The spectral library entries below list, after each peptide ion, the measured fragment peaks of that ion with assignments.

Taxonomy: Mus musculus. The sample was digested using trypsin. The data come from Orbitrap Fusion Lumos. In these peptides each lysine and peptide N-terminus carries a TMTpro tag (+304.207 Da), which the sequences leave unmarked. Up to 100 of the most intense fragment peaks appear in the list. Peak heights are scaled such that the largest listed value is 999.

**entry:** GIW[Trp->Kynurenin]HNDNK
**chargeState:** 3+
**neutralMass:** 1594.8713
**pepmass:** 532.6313
peak	Mass	relative abundance	annotation
1	110.071	652	imm(H)
2	111.073	33	imm(H) 13C
3	120.044	31
4	146.060	219
5	163.086	24
6	174.054	169
7	175.118	23
8	185.071	30
9	191.081	162
10	207.087	26
11	230.077	47	internal-ND
12	230.170	155
13	232.176	24
14	233.180	65
15	246.156	74
16	252.109	83	internal-HN
17	265.108	290
18	283.119	26
19	293.103	70
20	305.214	336	tag ion
21	323.224	105
22	328.139	35	internal-W[Trp->Kynurenin]H
23	332.198	30
24	341.203	27
25	362.235	451	b1
26	367.136	60	internal-HND
27	370.214	81
28	388.287	246
29	405.314	24
30	420.240	24
31	447.324	169	a2
32	451.319	420	y1
33	451.568	48
34	461.305	27
35	472.901	75
36	474.335	25
37	475.319	409	b2
38	491.343	28
39	492.346	999
40	522.357	188
41	526.627	79	prec-H2O+++
42	548.335	56	y2-NH3
43	564.360	27
44	565.362	503	y2
45	573.285	35	b7++
46	582.293	27
47	614.323	26
48	621.424	44
49	622.318	49
50	627.317	23
51	654.317	38
52	662.374	23	y3-H2O
53	664.395	32
54	665.392	843	b3
55	680.388	507	y3
56	683.861	29
57	690.370	48
58	708.847	23
59	717.874	50
60	756.447	198
61	760.377	48
62	774.456	228	a4
63	776.419	23	y4-H2O
64	777.403	128	y4-NH3
65	784.442	281	b4-H2O
66	794.431	548	y4
67	802.452	219	b4
68	805.399	59
69	819.477	44
70	871.389	22
71	871.473	30
72	875.397	25
73	888.499	38	a5
74	914.464	110	y5-NH3
75	916.495	33	b5
76	931.489	320	y5
77	1000.602	25
78	1013.511	50	b6-H2O
79	1031.522	182	b6
80	1064.547	65
81	1086.528	47
82	1128.536	45	b7-NH3
83	1145.560	26	b7
84	1146.552	83
85	1163.573	27
86	1256.588	27
87	1279.613	29
88	1281.625	40
89	1283.626	48
90	1285.641	59
91	1287.637	47
92	1291.673	49
93	1348.699	26
94	1380.685	25
95	1405.717	47
96	1417.721	64
97	1435.741	126
98	1484.809	27
99	1560.839	39
100	1578.857	187
//
Confidence: 90%

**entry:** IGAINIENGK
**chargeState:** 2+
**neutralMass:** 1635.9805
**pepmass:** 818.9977
peak	Mass	relative abundance	annotation
1	110.420	67
2	117.369	69
3	120.081	141
4	123.780	89
5	136.075	184
6	143.081	104
7	145.024	90
8	149.208	79
9	149.226	206
10	149.234	126
11	174.153	111
12	175.118	223
13	178.137	108
14	189.039	115
15	221.498	132
16	229.633	102
17	230.169	590
18	232.177	155
19	248.728	102
20	253.469	117
21	265.194	98
22	281.048	110
23	305.214	662	tag ion
24	306.998	127
25	323.225	153
26	323.589	117
27	328.460	110
28	376.250	136
29	381.243	159
30	388.288	173
31	390.303	357	a1
32	404.282	135
33	418.297	999	b1
34	440.284	186
35	451.319	766	y1
36	475.318	264	b2
37	508.340	387	y2
38	522.355	141
39	546.357	662	b3
40	592.833	127
41	608.590	121
42	622.382	453	y3
43	631.441	119	a4
44	659.195	125
45	659.440	500	b4
46	733.408	209	y4-H2O
47	751.427	389	y4
48	759.925	164
49	773.481	598	b5
50	781.441	161
51	809.988	167	prec-H2O++
52	810.487	377	prec-NH3++
53	864.512	187	y5
54	886.569	381	b6
55	895.511	230
56	978.553	469	y6
57	1010.529	130
58	1015.606	297	b7
59	1032.650	138
60	1089.167	152
61	1089.564	159
62	1091.635	194	y7
63	1143.322	128
64	1186.658	142
65	1219.693	618	y9
66	1274.338	118
67	1297.347	133
68	1463.839	156
69	1475.851	221
70	1476.845	682
71	1477.796	300
72	1479.846	570
//
Confidence: 99%